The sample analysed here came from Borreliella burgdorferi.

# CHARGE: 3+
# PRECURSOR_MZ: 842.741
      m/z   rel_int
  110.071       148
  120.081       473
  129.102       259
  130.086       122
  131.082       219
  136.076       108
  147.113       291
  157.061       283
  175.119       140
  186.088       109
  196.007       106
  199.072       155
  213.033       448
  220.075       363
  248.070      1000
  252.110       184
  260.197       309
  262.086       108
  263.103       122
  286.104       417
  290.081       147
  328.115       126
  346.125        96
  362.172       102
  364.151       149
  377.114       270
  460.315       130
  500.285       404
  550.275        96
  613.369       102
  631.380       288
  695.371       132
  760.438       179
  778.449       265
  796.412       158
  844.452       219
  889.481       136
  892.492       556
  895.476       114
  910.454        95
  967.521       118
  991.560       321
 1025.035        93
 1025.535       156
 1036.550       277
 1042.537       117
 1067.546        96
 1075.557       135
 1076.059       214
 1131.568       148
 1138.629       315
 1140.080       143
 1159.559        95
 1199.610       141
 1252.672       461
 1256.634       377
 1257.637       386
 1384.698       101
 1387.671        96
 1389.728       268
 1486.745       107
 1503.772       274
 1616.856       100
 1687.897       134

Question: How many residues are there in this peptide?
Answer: Length: 22 residues.

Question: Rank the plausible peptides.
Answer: SC[+57.0215]ETDFVALNHNFVNFGNSLIK (0.99)

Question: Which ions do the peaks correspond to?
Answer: [(147.113, "y(1)"), (260.197, "y(2)"), (460.315, "y(4)"), (631.380, "y(6)"), (778.449, "y(7)"), (892.492, "y(8)"), (991.560, "y(9)"), (1138.629, "y(10)"), (1252.672, "y(11)"), (1389.728, "y(12)"), (695.371, "y(12)^2"), (1503.772, "y(13)"), (1616.856, "y(14)"), (1687.897, "y(15)"), (844.452, "y(15)^2"), (967.521, "y(17)^2"), (1025.035, "y(18)^2"), (1075.557, "y(19)^2"), (1140.080, "y(20)^2"), (248.070, "b(2)"), (377.114, "b(3)"), (129.102, "y(1)-H2O"), (130.086, "y(1)-NH3"), (613.369, "y(6)-H2O"), (760.438, "y(7)-H2O"), (1486.745, "y(13)-NH3"), (1131.568, "y(20)-NH3^2"), (220.075, "a(2)"), (252.110, "int NH"), (262.086, "int C[+57.0215]E-CO"), (263.103, "int DF"), (290.081, "int C[+57.0215]E"), (328.115, "int ETD-H2O"), (346.125, "int ETD"), (362.172, "int DFV"), (364.151, "int TDF"), (110.071, "imm(H)"), (120.081, "imm(F)"), (1025.535, "y(18)^2 M+1"), (1076.059, "y(19)^2 M+1")]

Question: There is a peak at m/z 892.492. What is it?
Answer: The peak at m/z 892.492 comes from y(8), that is, the last 8 residues (NFGNSLIK), charge 1+.

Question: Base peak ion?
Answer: Ion b(2) is the peak at m/z 248.070: the first 2 residues (SC), charge 1+.

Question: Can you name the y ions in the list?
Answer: y1, y2, y4, y6, y7, y8, y9, y10, y11, y12, y13, y14, y15, y17, y18, y19 and y20.

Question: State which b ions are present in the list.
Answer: b2 and b3.